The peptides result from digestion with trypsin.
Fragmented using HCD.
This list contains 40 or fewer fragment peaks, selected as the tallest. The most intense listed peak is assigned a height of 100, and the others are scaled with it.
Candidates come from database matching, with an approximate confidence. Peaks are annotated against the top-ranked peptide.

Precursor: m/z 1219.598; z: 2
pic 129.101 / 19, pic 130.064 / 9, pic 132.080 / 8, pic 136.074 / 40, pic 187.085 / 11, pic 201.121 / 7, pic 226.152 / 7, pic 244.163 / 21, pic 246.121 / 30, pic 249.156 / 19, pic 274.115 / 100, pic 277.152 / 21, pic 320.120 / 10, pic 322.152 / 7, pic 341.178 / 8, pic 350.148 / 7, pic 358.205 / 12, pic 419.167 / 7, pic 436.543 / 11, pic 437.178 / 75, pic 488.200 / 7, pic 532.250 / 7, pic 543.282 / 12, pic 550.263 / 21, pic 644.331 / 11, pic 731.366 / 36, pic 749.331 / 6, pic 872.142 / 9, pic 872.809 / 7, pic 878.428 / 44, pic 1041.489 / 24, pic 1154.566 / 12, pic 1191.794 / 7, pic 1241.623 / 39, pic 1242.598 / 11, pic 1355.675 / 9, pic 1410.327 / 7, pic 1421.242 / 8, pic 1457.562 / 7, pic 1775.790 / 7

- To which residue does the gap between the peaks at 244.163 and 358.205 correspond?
  The residue mass of asparagine (N) is 114.043, which matches the gap of 114.042.

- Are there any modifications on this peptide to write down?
  No, nothing to report.

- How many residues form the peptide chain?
  21 residues in total.

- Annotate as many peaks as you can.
  244.163 -> y2, 358.205 -> y3, 543.282 -> y5, 644.331 -> y6, 731.366 -> y7, 878.428 -> y8, 1041.489 -> y9, 1154.566 -> y10, 274.115 -> b2, 437.178 -> b3, 550.263 -> b4, 129.101 -> y1-18, 226.152 -> y2-18, 341.178 -> y3-17, 419.167 -> b3-18, 532.250 -> b4-18, 246.121 -> a2, 201.121 -> internal LS, 249.156 -> internal YI-28, 277.152 -> internal YI, 322.152 -> internal WY-28, 350.148 -> internal WY, 136.074 -> imm. Y

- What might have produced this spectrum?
  1. SWYILGNSYLSLYFSTGQNPK | firm, 99%